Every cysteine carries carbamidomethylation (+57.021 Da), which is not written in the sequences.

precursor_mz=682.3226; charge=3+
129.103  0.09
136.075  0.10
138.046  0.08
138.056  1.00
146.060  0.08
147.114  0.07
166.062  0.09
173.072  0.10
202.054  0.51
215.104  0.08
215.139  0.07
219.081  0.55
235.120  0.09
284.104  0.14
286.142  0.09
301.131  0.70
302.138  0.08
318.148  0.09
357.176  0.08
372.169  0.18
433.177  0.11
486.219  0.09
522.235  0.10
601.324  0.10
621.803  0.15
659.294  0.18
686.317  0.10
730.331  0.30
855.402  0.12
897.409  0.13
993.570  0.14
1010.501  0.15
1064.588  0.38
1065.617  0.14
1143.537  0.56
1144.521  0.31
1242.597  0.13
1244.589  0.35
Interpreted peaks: 147.114: y1 +K, 522.235: y5, 659.294: y6 +H, 730.331: y7 +A, 1143.537: y12, 1242.597: y13 +V, 621.803: y13^2+, 686.317: y14^2+ +E, 219.081: b2 +AM[Oxidation], 318.148: b3 +V, 433.177: b4 +D, 129.103: y1-H2O, 855.402: y18-H2O^2+, 286.142: DVA internal, 357.176: DVAA internal
Best match: AM[Oxidation]VDVAAEVGADAVAHGCTGK
Reliability: 0.99
Mods: oxidation on M2
Calculated mass: 2043.9354 Da
Explained intensity: 35%
Measured neutral mass: 2043.946 Da

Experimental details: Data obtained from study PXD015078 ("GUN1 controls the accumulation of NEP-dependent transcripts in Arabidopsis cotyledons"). The sample was obtained from Arabidopsis thaliana. Digestion protease: trypsin. MS used: Q Exactive.